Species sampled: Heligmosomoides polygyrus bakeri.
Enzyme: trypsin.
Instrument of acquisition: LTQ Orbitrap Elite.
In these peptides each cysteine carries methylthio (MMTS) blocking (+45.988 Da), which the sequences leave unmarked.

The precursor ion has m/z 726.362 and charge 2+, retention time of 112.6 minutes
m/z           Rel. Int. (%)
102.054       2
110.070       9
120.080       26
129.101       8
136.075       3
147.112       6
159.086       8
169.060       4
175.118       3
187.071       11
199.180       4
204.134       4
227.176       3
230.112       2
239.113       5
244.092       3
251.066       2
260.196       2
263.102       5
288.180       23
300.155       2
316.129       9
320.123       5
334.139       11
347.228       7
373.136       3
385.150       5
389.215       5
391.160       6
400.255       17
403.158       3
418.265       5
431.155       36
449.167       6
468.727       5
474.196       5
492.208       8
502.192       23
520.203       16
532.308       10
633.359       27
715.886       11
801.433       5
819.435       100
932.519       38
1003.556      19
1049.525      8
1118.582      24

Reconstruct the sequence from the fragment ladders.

Taking the precursor at m/z 726.362 with its charge of 2+, we get a neutral mass of 1450.709 Da.

The y-ion series, read from the C-terminus, with a start of 19.018 (water plus a proton):
y1 147.112: +128.094 = K
y2 260.196: +113.084 = L/I
y3 347.228: +87.032 = S
y4 418.265: +71.037 = A
y5 532.308: +114.043 = N
y6 633.359: +101.051 = T
y7 819.435: +186.076 = W
y8 932.519: +113.084 = L/I
y9 1003.556: +71.037 = A
y10 1118.582: +115.026 = D
Going from the last y ion to the whole peptide (MH+): 333.13 = maybe F + W; order not shown

For the b series, read from the N-terminus and start from a proton (1.007):
b(n) 187.071: +186.064 = maybe W, or A + D, or E + G; order not shown
b(n) 334.139: +147.068 = F
b(n) 449.167: +115.028 = D
b(n) 520.203: +71.036 = A

So far the sequence reads <186.064>FDALWTNASLK, with masses in place of the unread parts. L = Leu or Ile.

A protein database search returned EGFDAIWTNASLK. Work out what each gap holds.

186.064 = EG (calculated 186.064)
Calculated mass 1450.709 Da; observed 1450.709 Da.

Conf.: confident
What each peak is:
mz,ion
102.054,a1
120.080,imm(F)
129.101,y1-H2O
147.112,y1
169.060,b2-H2O
187.071,b2
260.196,y2
263.102,internal FD
300.155,internal DAI
316.129,b3-H2O
320.123,internal GFD
334.139,b3
347.228,y3
391.160,internal GFDA
400.255,y4-H2O
418.265,y4
431.155,b4-H2O
449.167,b4
492.208,a5
502.192,b5-H2O
520.203,b5
532.308,y5
633.359,y6
819.435,y7
932.519,y8
1003.556,y9
1118.582,y10